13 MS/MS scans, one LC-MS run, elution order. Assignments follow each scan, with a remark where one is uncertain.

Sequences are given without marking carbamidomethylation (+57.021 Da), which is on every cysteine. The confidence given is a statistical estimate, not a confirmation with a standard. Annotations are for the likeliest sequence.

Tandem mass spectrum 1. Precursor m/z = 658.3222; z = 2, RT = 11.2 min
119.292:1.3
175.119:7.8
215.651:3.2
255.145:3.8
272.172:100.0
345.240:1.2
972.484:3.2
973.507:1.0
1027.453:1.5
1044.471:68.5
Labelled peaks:
y1: 175.119
y2: 272.172
b11: 1044.471
y2-NH3: 255.145
b11-NH3: 1027.453
Suggested sequence: GGLSAGRNESDPR (confidence 0.60)

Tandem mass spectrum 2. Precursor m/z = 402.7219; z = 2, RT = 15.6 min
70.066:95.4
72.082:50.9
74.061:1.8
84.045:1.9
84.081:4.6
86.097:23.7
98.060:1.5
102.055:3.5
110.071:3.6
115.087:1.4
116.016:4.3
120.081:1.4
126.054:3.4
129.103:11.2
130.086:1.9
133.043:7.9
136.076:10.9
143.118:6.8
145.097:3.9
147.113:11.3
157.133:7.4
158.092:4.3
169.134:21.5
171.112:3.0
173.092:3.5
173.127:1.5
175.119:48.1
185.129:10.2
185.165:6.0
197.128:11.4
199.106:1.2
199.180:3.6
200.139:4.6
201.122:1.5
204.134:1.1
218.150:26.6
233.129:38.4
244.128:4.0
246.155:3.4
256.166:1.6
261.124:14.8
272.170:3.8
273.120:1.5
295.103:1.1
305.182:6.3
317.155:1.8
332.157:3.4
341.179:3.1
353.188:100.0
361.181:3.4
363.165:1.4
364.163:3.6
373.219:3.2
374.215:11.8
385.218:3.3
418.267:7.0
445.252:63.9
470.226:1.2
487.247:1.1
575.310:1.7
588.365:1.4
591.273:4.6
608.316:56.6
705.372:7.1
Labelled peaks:
y1: 175.119
y2: 246.155
y3: 374.215
y4: 445.252
y5: 608.316
y6: 705.372
y6++: 353.188
b2: 197.128
y1-NH3: 158.092
a2: 169.134
internal-PY-CO: 233.129
internal-PY: 261.124
internal-YAQ: 363.165
imm P: 70.066
imm V: 72.082
imm Q-NH3: 84.045
imm Y: 136.076
Suggested sequence: VPYAQAR (confidence 0.99)
Chemical formula: C36H57N11O10; Precursor mass error: +0.3 ppm; Share of listed intensity explained: 71%; Source protein: Phosphoglucomutase (pgm, Q0RPE8); Protein's organism: Frankia alni

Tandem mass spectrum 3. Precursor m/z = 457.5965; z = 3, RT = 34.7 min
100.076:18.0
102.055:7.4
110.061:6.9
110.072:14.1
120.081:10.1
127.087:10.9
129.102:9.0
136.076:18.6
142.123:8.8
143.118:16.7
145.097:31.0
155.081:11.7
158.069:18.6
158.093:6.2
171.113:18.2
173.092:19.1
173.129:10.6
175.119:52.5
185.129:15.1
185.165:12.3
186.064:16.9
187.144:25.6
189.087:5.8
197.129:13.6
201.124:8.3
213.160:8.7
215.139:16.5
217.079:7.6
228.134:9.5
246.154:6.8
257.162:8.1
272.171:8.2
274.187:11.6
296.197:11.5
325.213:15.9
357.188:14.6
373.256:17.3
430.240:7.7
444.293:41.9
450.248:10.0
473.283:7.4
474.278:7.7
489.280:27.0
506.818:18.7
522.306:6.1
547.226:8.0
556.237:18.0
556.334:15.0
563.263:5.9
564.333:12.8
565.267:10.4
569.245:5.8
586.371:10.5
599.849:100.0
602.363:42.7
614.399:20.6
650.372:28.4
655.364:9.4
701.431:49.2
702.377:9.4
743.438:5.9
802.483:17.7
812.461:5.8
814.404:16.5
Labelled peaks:
y1: 175.119
y2: 274.187
y3: 373.256
y4: 444.293
y6: 614.399
y9++: 506.818
y10++: 564.333
y11++: 599.849
y12++: 650.372
b2: 173.092
b8: 814.404
y1-NH3: 158.093
y2-NH3: 257.162
b2-H2O: 155.081
a2: 145.097
imm E: 102.055
Suggested sequence: ATADRELGLAVVR (confidence 0.99)
Chemical formula: C58H103N19O19; Precursor mass error: -0.1 ppm; Share of listed intensity explained: 39%; Source protein: Amidohydrolase-related domain-containing protein (FRAAL3482, Q0RK34); Protein's organism: Frankia alni

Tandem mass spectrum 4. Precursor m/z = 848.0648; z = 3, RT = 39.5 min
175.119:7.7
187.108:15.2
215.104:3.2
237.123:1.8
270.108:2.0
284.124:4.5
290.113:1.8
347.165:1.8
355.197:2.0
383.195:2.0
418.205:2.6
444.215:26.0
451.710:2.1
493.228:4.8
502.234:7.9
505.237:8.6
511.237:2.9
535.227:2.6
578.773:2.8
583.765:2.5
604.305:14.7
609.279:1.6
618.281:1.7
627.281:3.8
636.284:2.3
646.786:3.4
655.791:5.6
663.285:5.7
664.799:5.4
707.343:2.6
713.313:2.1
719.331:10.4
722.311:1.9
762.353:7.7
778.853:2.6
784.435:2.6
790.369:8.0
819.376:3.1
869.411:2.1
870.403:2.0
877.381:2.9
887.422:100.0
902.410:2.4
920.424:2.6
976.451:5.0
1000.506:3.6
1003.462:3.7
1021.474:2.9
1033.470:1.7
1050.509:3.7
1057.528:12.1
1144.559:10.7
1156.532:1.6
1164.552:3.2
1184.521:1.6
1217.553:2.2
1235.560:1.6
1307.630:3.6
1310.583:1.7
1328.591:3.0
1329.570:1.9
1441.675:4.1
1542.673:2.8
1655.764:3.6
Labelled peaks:
y1: 175.119
y3: 347.165
y4: 418.205
y5: 505.237
y6: 604.305
y7: 719.331
y8: 790.369
y9: 887.422
y9++: 444.215
y10: 1000.506
y11: 1057.528
y12: 1144.559
y13: 1307.630
y23++: 1164.552
b2: 215.104
b8: 877.381
b9: 976.451
b10: 1033.470
b12: 1235.560
b12++: 618.281
b15: 1542.673
b16: 1655.764
y9-H2O: 869.411
y9-NH3: 870.403
y20-NH3++: 1021.474
b12-H2O: 1217.553
b12-H2O++: 609.279
b16-H2O++: 819.376
a2: 187.108
internal-PGD: 270.108
internal-PAD: 284.124
internal-SGLP: 355.197
internal-PADV: 383.195
internal-PGDQH: 535.227
internal-PGDQHQ: 663.285
Suggested sequence: DVPGDQHQVGTTYSGLPADVSAGDR (confidence 0.99)
Chemical formula: C106H164N32O41; Precursor mass error: -0.2 ppm; Share of listed intensity explained: 75%; Source protein: Pyruvate kinase (pykA, Q0RH54); Protein's organism: Frankia alni

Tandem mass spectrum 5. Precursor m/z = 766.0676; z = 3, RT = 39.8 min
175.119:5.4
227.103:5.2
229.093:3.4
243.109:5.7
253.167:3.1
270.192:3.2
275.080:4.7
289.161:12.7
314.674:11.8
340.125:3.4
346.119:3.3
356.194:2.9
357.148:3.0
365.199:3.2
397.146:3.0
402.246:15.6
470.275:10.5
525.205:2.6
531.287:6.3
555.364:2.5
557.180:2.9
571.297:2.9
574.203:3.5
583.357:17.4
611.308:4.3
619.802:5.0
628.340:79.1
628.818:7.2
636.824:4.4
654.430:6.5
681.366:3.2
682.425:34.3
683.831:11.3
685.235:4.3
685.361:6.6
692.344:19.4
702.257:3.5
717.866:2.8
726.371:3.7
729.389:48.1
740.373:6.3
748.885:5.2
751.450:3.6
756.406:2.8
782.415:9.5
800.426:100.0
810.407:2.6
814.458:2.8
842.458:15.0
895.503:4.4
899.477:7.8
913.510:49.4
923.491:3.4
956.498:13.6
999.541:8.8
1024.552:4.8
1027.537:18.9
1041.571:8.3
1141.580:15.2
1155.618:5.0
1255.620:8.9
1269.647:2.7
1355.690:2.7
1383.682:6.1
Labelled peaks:
y1: 175.119
y3: 289.161
y4: 402.246
y5: 531.287
y6: 628.340
y6++: 314.674
y7: 729.389
y7++: 365.199
y8: 800.426
y9: 913.510
y10: 1041.571
y11: 1155.618
y12: 1269.647
b2: 270.192
b4: 470.275
b5: 583.357
b6: 682.425
b7: 842.458
b8: 899.477
b9: 956.498
b10: 1027.537
b11: 1141.580
b11++: 571.297
b12: 1255.620
b13: 1383.682
b13++: 692.344
b14++: 748.885
y7-H2O++: 356.194
y8-H2O: 782.415
y9-H2O: 895.503
b2-NH3: 253.167
b12-NH3++: 619.802
b13-NH3++: 683.831
b14-NH3++: 740.373
a5: 555.364
a6: 654.430
a7: 814.458
a10: 999.541
a13: 1355.690
internal-PE: 227.103
internal-NN: 229.093
internal-NQ: 243.109
internal-CGG: 275.080
internal-CGGA: 346.119
Suggested sequence: LRAEIVCGGANNQLATPEIGGR (confidence 0.99)
Chemical formula: C95H162N32O32S; Precursor mass error: +2.4 ppm; Share of listed intensity explained: 89%; Source protein: Valine dehydrogenase (ValDH) (vdh, Q0RUC9); Protein's organism: Frankia alni

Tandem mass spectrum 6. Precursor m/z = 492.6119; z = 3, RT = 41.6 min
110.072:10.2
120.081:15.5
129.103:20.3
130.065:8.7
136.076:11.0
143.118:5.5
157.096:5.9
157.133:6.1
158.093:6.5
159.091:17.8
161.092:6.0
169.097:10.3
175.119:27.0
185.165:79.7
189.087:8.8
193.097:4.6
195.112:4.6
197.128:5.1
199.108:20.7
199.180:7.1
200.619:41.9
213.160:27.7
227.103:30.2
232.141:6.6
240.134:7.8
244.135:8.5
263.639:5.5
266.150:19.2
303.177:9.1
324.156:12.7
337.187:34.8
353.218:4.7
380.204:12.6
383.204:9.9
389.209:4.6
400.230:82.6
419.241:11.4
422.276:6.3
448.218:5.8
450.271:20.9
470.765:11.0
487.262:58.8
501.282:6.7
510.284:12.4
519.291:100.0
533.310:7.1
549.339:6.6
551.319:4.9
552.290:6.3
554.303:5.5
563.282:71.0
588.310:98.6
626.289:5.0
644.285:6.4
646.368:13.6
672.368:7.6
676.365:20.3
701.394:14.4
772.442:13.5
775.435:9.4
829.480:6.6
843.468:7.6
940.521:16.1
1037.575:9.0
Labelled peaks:
y1: 175.119
y2: 232.141
y3: 303.177
y4: 400.230
y4++: 200.619
y5: 487.262
y5++: 244.135
y6: 588.310
y7: 701.394
y9: 843.468
y10: 940.521
y10++: 470.765
y11: 1037.575
y11++: 519.291
b2: 213.160
b8: 775.435
y1-NH3: 158.093
y4-NH3: 383.204
y11-H2O++: 510.284
a2: 185.165
internal-TS-CO: 161.092
internal-PA: 169.097
internal-TS: 189.087
internal-PP: 195.112
internal-VP: 197.128
internal-PE-CO: 199.108
internal-PE: 227.103
internal-PAA: 240.134
internal-PPA: 266.150
internal-PEP: 324.156
internal-PPAA: 337.187
internal-PAAI: 353.218
internal-PPAAI: 450.271
internal-PPAAIT: 551.319
internal-PEPPAA: 563.282
Suggested sequence: LVPEPPAAITSPAGR (confidence 0.99)
Chemical formula: C66H110N18O20; Precursor mass error: -0.3 ppm; Share of listed intensity explained: 77%; Source protein: Valine--tRNA ligase (valS, Q0RP11); Protein's organism: Frankia alni

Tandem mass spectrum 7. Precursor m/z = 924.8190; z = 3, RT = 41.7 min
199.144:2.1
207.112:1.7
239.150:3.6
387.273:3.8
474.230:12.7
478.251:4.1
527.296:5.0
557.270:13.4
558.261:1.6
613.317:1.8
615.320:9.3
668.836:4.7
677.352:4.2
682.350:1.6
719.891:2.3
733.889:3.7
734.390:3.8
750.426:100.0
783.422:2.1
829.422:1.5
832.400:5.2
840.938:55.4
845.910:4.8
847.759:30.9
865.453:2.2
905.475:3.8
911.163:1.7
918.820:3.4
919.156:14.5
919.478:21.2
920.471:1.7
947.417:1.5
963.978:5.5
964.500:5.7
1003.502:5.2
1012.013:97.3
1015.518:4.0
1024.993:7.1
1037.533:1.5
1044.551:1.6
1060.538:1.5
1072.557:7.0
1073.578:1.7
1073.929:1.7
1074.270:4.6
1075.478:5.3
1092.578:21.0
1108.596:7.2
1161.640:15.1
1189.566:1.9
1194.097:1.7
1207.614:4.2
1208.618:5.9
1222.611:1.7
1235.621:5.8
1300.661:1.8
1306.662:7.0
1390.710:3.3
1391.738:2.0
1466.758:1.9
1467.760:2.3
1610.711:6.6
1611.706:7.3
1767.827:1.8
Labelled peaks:
y3: 387.273
y6: 750.426
y7: 865.453
y10: 1092.578
y11: 1207.614
y12: 1306.662
y20++: 1108.596
b5: 557.270
b8++: 478.251
b11++: 613.317
b12++: 677.352
b13: 1466.758
b13++: 733.889
b14++: 783.422
b15++: 840.938
b19++: 1012.013
b20++: 1060.538
b2-NH3: 239.150
b9-NH3: 1037.533
b12-NH3++: 668.836
b19-NH3++: 1003.502
precursor-H2O+++: 918.820
b13++ isotope: 734.390
y11 isotope: 1208.618
b13 isotope: 1467.760
Suggested sequence: VREGDRIEVGNQIVDGAVDPHEVLR (confidence 0.90)
Chemical formula: C117H194N38O40; Precursor mass error: +1.3 ppm; Share of listed intensity explained: 63%; Source protein: DNA-directed RNA polymerase subunit beta' (rpoC, Q0RRS9); Protein's organism: Frankia alni

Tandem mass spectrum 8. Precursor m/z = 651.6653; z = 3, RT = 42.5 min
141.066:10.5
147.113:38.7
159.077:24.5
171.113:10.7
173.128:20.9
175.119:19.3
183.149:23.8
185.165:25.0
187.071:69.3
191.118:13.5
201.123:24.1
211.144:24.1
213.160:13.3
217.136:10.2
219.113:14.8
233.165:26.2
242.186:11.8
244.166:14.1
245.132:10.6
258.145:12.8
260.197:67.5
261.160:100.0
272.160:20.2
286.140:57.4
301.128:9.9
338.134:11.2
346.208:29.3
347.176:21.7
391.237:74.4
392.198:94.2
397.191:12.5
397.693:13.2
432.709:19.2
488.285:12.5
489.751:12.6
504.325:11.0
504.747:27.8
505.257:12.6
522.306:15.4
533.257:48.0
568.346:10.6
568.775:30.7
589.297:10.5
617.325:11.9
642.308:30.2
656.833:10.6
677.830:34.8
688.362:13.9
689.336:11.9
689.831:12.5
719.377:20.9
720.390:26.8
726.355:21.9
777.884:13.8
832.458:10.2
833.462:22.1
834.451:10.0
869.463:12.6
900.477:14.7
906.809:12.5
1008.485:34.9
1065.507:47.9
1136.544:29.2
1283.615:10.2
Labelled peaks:
y1: 147.113
y4: 346.208
y6: 589.297
y7: 726.355
y10: 1008.485
y10++: 504.747
y11: 1065.507
y11++: 533.257
y12: 1136.544
y12++: 568.775
y13: 1283.615
y13++: 642.308
y14++: 677.830
y16++: 777.884
b2: 187.071
b3: 286.140
y2-NH3: 201.123
a2: 159.077
a3: 258.145
internal-SIA: 272.160
Suggested sequence: GEVLSIAFAGPGQHQDAGAK (confidence 0.99)
Chemical formula: C85H133N25O28; Precursor mass error: -0.6 ppm; Share of listed intensity explained: 40%; Source protein: Transport protein associated with Fe-S cluster assembly (sufB, Q0RH29); Protein's organism: Frankia alni

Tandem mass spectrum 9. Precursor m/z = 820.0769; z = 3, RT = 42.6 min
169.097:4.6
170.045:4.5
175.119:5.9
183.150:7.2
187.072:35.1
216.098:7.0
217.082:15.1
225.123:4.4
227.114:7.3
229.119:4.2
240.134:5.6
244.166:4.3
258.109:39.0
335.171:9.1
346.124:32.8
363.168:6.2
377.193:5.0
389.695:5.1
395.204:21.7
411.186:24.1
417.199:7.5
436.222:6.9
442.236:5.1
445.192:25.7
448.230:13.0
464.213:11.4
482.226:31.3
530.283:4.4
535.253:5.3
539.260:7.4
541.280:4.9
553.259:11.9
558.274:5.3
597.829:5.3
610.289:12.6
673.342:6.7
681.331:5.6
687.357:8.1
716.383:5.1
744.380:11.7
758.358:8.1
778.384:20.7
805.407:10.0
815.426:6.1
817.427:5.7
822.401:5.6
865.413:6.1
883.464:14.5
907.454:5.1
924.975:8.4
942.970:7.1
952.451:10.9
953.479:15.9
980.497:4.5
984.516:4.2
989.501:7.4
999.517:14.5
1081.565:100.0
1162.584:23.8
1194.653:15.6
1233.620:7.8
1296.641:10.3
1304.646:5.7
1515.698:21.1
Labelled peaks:
y2: 227.114
y4: 395.204
y6: 539.260
y8: 681.331
y9++: 389.695
y10: 865.413
y11: 952.451
y13: 1162.584
y14: 1233.620
y15: 1304.646
y18++: 805.407
y22++: 953.479
b2: 225.123
b4: 411.186
b5: 482.226
b6: 553.259
b7: 610.289
b9: 778.384
b15: 1296.641
b21++: 924.975
y4-H2O: 377.193
b5-H2O: 464.213
b6-H2O: 535.253
b23-NH3++: 980.497
internal-AGS: 216.098
internal-PAA: 240.134
internal-GEA: 258.109
internal-PAHAA: 448.230
Suggested sequence: [-17.0265]-QLGEAAGPAAPAHAAPISSPAAGSPAAH (confidence 0.99)
Chemical formula: C107H164N32O35; Precursor mass error: +2.1 ppm; Share of listed intensity explained: 44%; Source protein: DUF5130 domain-containing protein (FRAAL1854, Q0RPM6); Protein's organism: Frankia alni
Probably mixed in: SEEVLPTPSEANPIR [z=2] - y1 175.119, b2 217.082, b3 346.124, b4 445.192, b5 558.274, y8 883.464, y9 984.516, y10 1081.565, y11 1194.653

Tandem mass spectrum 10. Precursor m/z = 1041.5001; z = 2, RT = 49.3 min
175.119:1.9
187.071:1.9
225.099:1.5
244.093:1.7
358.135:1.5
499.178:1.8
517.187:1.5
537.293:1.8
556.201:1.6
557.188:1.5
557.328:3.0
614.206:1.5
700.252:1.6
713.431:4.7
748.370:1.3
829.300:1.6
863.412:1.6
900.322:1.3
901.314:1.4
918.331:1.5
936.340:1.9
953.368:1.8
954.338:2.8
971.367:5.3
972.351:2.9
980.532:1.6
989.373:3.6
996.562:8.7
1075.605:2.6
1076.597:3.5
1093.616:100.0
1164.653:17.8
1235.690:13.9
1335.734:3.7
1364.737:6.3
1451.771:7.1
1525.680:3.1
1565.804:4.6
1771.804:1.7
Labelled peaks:
y6: 557.328
y7: 713.431
y9: 996.562
y10: 1093.616
y11: 1164.653
y12: 1235.690
y13: 1364.737
y14: 1451.771
y15: 1565.804
b6: 517.187
b10: 918.331
b11: 989.373
b15: 1525.680
y10-H2O: 1075.605
y10-NH3: 1076.597
b6-H2O: 499.178
b7-NH3: 614.206
b8-H2O: 700.252
b9-H2O: 829.300
b10-H2O: 900.322
b10-NH3: 901.314
b11-H2O: 971.367
b11-NH3: 972.351
internal-EG: 187.071
internal-EN: 244.093
internal-GGEN: 358.135
internal-PPWR: 537.293
Suggested sequence: GSEGGENSEAAPPWRPVGATL (confidence 0.90)
Chemical formula: C89H136N26O32; Precursor mass error: +2.0 ppm; Share of listed intensity explained: 90%; Source protein: DNA binding protein (FRAAL4597, Q0RGZ6); Protein's organism: Frankia alni

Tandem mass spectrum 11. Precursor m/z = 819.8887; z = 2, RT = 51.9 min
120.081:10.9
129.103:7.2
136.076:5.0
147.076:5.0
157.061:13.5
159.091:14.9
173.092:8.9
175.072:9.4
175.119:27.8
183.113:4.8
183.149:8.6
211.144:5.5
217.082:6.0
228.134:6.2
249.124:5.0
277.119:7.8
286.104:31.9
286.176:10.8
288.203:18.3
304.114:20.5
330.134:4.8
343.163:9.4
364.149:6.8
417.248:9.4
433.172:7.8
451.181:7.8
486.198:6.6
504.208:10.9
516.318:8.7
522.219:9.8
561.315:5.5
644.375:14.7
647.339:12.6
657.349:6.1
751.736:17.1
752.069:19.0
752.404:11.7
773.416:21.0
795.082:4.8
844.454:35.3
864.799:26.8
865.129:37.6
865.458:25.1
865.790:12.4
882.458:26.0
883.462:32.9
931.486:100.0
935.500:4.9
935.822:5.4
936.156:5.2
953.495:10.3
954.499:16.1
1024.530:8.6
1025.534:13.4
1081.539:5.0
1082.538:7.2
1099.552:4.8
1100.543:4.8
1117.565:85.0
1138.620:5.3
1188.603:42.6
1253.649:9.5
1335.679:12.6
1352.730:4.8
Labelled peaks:
y1: 175.119
y2: 288.203
y3: 417.248
y4: 516.318
y5: 644.375
y6: 773.416
y7: 844.454
y8: 931.486
y9: 1117.565
y10: 1188.603
y11: 1335.679
b2: 175.072
b3: 304.114
b4: 451.181
b5: 522.219
y9-H2O: 1099.552
y9-NH3: 1100.543
b2-H2O: 157.061
b3-H2O: 286.104
b4-H2O: 433.172
b5-H2O: 504.208
a2: 147.076
internal-SE: 217.082
internal-QV: 228.134
internal-EF-CO: 249.124
internal-EF: 277.119
internal-SEF: 364.149
imm F: 120.081
imm W: 159.091
Suggested sequence: SSEFAWSAEQVELR (confidence 0.99)
Chemical formula: C72H107N19O25; Precursor mass error: -3.5 ppm; Share of listed intensity explained: 58%; Source protein: Acyl-CoA dehydrogenase (FRAAL0379, Q0RTP3); Protein's organism: Frankia alni

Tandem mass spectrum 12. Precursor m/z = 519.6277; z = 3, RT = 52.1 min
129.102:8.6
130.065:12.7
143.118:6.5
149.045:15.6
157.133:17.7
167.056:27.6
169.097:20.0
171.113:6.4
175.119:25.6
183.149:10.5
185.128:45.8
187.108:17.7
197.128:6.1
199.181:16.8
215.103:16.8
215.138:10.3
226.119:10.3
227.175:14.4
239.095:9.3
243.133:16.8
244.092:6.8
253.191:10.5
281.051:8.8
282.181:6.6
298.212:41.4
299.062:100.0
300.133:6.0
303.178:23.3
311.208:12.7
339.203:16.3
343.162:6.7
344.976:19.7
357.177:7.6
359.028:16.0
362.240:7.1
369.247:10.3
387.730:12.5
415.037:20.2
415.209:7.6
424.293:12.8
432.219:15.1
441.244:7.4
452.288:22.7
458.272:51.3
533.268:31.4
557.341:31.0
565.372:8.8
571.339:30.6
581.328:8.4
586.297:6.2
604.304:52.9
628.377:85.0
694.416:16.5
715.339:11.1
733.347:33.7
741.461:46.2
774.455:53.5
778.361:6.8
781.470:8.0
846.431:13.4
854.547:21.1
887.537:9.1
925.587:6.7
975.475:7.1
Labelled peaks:
y3: 362.240
y6++: 339.203
y7: 774.455
y7++: 387.730
y8: 887.537
b2: 215.103
y1-H2O: 129.102
a2: 187.108
Suggested sequence: VDVGADLLPAMISKK (confidence 0.90)
Chemical formula: C69H121N17O21S; Precursor mass error: -2.0 ppm; Share of listed intensity explained: 11%; Source protein: ABC transporter, substrate-binding protein (FRAAL1556, Q0RQG3); Protein's organism: Frankia alni

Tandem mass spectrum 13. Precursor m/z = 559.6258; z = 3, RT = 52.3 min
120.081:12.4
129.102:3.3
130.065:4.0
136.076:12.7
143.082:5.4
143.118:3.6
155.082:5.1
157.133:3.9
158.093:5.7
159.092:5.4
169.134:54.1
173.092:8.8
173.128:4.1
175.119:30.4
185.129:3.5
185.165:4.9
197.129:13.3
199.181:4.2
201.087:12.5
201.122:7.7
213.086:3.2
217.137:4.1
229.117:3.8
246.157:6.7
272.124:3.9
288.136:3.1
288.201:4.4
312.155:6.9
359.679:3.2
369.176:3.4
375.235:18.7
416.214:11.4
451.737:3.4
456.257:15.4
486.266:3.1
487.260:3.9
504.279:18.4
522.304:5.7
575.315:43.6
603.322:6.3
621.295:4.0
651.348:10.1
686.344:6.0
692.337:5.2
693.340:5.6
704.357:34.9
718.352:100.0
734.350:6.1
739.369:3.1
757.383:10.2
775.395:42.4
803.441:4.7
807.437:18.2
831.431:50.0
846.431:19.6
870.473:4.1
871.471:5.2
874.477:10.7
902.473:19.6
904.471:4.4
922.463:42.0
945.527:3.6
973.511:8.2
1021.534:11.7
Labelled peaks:
y1: 175.119
y2: 288.201
y3: 375.235
y4: 504.279
y5: 575.315
y6: 704.357
y7: 775.395
y8: 846.431
b4: 456.257
b5: 603.322
b6: 718.352
b6++: 359.679
b7: 831.431
b8: 902.473
b8++: 451.737
b9: 973.511
b9++: 487.260
y1-NH3: 158.093
y4-H2O: 486.266
y6-H2O: 686.344
y7-H2O: 757.383
a7: 803.441
a8: 874.477
internal-AA: 143.082
internal-LA-CO: 157.133
internal-AE-CO: 173.092
internal-SL-CO: 173.128
internal-LA: 185.129
internal-AE: 201.087
internal-SL: 201.122
internal-DL: 229.117
internal-AAE: 272.124
imm F: 120.081
Suggested sequence: RLADFDLAAEAESLR (confidence 0.99)
Chemical formula: C72H117N21O25; Precursor mass error: +1.6 ppm; Share of listed intensity explained: 66%; Source protein: DNA-directed RNA polymerase subunit beta' (rpoC, Q0RRS9); Protein's organism: Frankia alni

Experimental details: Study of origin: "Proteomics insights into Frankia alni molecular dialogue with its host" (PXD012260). The sample was taken from Frankia alni ACN14a. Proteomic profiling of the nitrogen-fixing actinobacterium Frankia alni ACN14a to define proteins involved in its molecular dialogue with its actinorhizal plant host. Sample details: strain: ACN14a. enzyme=trypsin. Instrument used: Q Exactive.